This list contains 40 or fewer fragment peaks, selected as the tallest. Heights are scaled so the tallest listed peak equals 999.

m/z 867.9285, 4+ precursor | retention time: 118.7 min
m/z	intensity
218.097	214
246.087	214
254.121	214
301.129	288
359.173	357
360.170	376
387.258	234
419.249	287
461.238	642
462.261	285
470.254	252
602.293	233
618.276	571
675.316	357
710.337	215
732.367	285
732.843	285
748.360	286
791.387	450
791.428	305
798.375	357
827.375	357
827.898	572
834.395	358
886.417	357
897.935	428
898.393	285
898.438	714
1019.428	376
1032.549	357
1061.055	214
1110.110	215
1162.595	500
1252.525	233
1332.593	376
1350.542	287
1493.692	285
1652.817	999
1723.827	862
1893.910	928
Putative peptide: NMITGTSQADC[+57.0215]AVLIVAAGTGEFEAGISKDGQTR
Match probability: 0.90
PTMs: carbamidomethylation on C11 | Explained intensity: 52% | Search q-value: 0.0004 | Source protein: Translation elongation factor 1-alpha (D915_010914, A0A4E0QUC0)
Explained peaks:
218.097,a2+
246.087,b2+
359.173,b3+
461.238,y4+
618.276,b6+
710.337,y13-H2O++
791.387,y7+
798.375,y15++
886.417,b9-H2O+
897.935,y18++
898.438,y18++ iso1
1019.428,b10+
1032.549,y10+
1652.817,y16+
1723.827,y17+
1893.910,y19+

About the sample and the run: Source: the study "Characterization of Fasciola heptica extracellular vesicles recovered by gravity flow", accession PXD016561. The sample was prepared from Fasciola hepatica. Sample conditions: material: extracellular vesicles from excretory-secretory products; time: adult stage, 5 h culture; extract: gravity flow dialysis isolation. Peptides were produced with trypsin as the protease.